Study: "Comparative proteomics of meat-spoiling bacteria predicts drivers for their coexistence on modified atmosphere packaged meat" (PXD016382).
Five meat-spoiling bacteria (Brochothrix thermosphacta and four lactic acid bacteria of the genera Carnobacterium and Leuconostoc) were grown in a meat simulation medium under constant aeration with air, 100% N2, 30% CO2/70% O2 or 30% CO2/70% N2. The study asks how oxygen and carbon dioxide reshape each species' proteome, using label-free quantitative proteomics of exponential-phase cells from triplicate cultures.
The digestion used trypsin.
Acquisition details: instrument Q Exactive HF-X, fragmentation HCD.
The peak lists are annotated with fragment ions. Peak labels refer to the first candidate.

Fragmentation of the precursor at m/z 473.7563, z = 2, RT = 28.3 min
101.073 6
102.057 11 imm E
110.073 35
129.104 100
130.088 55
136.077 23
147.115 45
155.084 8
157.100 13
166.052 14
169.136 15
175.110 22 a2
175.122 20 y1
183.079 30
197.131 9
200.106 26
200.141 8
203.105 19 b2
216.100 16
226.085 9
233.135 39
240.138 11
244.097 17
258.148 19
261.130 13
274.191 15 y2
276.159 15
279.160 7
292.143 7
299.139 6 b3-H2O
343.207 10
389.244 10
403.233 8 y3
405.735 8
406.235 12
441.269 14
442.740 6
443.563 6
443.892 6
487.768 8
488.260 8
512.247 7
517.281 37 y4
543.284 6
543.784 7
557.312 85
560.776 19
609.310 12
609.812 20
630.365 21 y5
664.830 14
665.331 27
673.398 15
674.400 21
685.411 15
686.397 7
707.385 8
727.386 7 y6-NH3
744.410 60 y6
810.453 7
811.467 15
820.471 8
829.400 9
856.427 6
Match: TTNINEVR, probability 99%
Formula: C38H67N13O15
Calculated mass: 945.4880 Da
Share of listed intensity explained: 19%
Bond coverage: 6 of 7
Species: Carnobacterium maltaromaticum
Observed mass: 945.498 Da
Order taken from the database: none